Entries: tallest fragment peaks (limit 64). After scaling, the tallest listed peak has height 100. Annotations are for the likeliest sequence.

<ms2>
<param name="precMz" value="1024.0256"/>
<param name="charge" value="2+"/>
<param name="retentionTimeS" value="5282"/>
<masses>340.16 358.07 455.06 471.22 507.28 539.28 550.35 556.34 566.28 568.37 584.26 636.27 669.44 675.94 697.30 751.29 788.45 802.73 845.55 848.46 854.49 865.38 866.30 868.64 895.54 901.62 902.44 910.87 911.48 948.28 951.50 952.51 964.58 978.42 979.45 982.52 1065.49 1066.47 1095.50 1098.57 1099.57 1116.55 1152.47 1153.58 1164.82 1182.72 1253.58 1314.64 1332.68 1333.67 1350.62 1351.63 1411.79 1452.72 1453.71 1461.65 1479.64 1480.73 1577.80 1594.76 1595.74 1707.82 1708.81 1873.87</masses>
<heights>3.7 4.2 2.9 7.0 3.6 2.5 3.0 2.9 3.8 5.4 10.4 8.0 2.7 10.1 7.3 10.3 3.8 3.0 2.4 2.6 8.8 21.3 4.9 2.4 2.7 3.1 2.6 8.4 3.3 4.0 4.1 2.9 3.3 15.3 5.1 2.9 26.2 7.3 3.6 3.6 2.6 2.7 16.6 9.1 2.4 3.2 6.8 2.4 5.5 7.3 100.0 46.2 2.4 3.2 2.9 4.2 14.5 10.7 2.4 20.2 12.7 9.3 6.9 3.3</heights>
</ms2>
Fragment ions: y4 = 507.28, y5 = 636.27, y6 = 751.29, y7 = 865.38, y8 = 978.42, y9 = 1065.49, y10 = 1152.47, y11 = 1253.58, y12 = 1350.62, y12(2+) = 675.94, y13 = 1479.64, y14 = 1594.76, y15(2+) = 854.49, y16(2+) = 910.87, b3 = 340.16, b5 = 568.37, b6 = 697.30, b8 = 895.54, b9 = 982.52, b11 = 1182.72, b13 = 1411.79, y12-18 = 1332.68, y12-17 = 1333.67, y13-18 = 1461.65, b5-18 = 550.35, b9-18 = 964.58, a6 = 669.44, y15 or b16-18 = 1707.82, y7 13C = 866.30, y8 13C = 979.45, y9 13C = 1066.47, y10 13C = 1153.58, y12 13C = 1351.63, y13 13C = 1480.73, y14 13C = 1595.74
Candidate: LLILDEPTSSLNDENAFR (0.99)
Modifications: none; Chemical formula: C89H143N23O32; Mass error: +4.7 ppm; Bonds covered: 13 of 17; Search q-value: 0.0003; Organism: Mesomycoplasma hyopneumoniae; Observed mass: 2046.037 Da; Order not fixed by the main ion series: N15-R18

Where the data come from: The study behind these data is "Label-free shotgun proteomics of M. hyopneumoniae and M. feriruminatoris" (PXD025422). Organisms in this study: Mesomycoplasma hyopneumoniae 232 and Mycoplasma feriruminatoris. Sample conditions: strain: 232; material: cells; medium: Hayflick medium without glucose with 0.5% sodium pyruvate; time: 48 h growth. Enzyme: trypsin. Precursors were fragmented using CID; instrument: LTQ Orbitrap Velos. Expect fragment mass errors of up to 0.5 m/z.